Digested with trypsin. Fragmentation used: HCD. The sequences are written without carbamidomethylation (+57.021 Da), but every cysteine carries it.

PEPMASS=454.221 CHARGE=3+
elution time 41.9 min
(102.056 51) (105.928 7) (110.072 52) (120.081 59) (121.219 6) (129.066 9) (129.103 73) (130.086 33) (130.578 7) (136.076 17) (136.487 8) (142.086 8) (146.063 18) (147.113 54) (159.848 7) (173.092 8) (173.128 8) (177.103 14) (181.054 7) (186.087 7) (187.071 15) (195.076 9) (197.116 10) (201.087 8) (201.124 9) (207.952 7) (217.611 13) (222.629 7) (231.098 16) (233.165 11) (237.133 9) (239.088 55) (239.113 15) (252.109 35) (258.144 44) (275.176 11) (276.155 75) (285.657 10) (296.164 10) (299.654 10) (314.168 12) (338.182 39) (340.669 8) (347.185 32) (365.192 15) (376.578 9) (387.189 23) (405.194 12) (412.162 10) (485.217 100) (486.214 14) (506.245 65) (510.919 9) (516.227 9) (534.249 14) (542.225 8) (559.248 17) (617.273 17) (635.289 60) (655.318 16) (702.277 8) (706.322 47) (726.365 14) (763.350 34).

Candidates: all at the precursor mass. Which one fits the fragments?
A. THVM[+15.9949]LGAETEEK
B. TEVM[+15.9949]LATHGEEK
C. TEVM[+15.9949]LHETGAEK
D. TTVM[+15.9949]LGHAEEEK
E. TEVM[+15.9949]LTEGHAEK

Answer: A
Matched b and y ion counts: 13 for A, 4 for B, 3 for C, 4 for D and 3 for E.

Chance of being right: 0.99
Peaks accounted for:
y1+ +K	147.113
y2+ +E	276.155
y3+ +E	405.194
y4+ +T	506.245
y5+ +E	635.289
y6+ +A	706.322
y7+ +G	763.350
b2+ +TH	239.113
b3+ +V	338.182
b4+ +M[+15.9949]	485.217
b5++ +L	299.654
b6+ +G	655.318
b7+ +A	726.365
y1-H2O+	129.103
y1-NH3+	130.086
y2-H2O+	258.144
y3-H2O+	387.189
y5-H2O+	617.273
b10-H2O++	534.249
int(GA)	129.066
int(AE-CO)	173.092
int(AE)	201.087
int(ET)	231.098
int(HV)	237.133
imm E	102.056
imm H	110.072